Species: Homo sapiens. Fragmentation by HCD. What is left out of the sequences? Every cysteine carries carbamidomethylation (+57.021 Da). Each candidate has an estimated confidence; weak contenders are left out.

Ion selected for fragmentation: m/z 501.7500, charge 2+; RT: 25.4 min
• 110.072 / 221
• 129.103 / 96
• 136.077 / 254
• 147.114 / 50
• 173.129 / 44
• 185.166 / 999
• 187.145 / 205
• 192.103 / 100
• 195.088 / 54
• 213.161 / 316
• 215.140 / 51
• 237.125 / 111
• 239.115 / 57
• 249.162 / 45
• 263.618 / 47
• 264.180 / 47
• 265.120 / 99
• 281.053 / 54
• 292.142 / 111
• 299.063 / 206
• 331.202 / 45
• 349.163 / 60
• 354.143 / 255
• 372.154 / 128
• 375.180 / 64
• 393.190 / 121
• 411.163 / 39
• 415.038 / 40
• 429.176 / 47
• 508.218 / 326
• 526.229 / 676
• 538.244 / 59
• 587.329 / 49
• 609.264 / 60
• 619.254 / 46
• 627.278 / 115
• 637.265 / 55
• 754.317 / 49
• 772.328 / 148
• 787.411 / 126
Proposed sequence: VLYTPGHTD
Posterior probability: 99%
Mods: none | Molecular formula: C45H67N11O15 | Monoisotopic mass: 1001.4818 Da | Error: +3.6 ppm | Share of listed intensity explained: 74% | Backbone bonds with an ion: 5 of 8 | Protein's organism: Homo sapiens | Residues the ladder does not order: V1-L2, H7-D9
Fragment matches:
immonium H 110.072
immonium Y 136.077
a2 185.166
int. GH 195.088
b2 213.161
int. YT-CO 237.125
int. HT 239.115
y5²⁺ 263.618
int. YT 265.120
int. PGH 292.142
y3-H2O 354.143
y3 372.154
int. TPGH 393.190
y4-H2O 411.163
y4 429.176
y5-H2O 508.218
y5 526.229
y6-H2O 609.264
y6 627.278
y7-H2O 772.328